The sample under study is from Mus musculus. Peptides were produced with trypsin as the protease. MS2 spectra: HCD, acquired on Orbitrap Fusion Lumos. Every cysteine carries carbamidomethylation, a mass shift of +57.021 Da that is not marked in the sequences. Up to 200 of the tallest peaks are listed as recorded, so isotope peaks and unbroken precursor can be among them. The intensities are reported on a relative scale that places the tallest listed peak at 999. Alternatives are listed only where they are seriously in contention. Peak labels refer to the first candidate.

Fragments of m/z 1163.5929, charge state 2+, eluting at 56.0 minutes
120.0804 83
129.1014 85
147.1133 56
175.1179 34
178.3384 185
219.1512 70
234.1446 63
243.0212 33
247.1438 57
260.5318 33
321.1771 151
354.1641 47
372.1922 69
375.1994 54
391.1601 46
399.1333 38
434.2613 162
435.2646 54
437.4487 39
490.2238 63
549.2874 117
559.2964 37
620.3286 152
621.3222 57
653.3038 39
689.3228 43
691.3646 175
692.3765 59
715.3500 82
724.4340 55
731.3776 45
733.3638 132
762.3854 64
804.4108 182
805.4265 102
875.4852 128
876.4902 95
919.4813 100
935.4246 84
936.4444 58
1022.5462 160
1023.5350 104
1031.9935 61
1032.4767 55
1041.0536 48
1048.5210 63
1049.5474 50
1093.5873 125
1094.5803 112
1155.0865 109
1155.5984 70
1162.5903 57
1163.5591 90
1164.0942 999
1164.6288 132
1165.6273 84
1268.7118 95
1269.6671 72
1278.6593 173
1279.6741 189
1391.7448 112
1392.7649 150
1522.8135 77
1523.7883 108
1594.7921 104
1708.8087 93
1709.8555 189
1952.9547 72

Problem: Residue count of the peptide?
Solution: 22 residues long.

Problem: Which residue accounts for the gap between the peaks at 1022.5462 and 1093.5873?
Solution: A gap of 71.0411 fits alanine (A), residue mass 71.0371.

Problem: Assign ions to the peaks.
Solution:
* 147.1133 = y_1 +K
* 234.1446 = y_2 +S
* 321.1771 = y_3 +S
* 434.2613 = y_4 +I
* 549.2874 = y_5 +D
* 620.3286 = y_6 +A
* 691.3646 = y_7 +A
* 875.4852 = y_9 +AL
* 1022.5462 = y_10 +F
* 1093.5873 = y_11 +A
* 1278.6593 = y_13 +NA
* 1391.7448 = y_14 +L
* 1522.8135 = y_15 +M
* 247.1438 = b_2 +VF
* 375.1994 = b_3 +Q
* 490.2238 = b_4 +D
* 733.3638 = b_6 +KD
* 935.4246 = b_8 +AM
* 1048.5210 = b_9 +L
* 129.1014 = y_1-18
* 1031.9935 = y_20-17^2
* 715.3500 = b_6-18
* 219.1512 = a_2
* 1155.0865 = prec-17^2
* 391.1601 = int. FQD
* 120.0804 = imm(F)
* 435.2646 = y_4 isotope
* 876.4902 = y_9 isotope
* 1155.5984 = prec-17^2 isotope

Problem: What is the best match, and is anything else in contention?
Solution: VFQDKDAMLNAAFALAADISSK
Estimated probability: 99%

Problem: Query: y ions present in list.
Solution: y1, y2, y3, y4, y5, y6, y7, y9, y10, y11, y13, y14 and y15.

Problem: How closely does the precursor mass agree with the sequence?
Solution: Expected m/z 1163.5910; deviation +1.6 ppm.

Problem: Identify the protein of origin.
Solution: Delta(3,5)-Delta(2,4)-dienoyl-CoA isomerase, mitochondrial (Ech1, O35459), residues 245 to 266.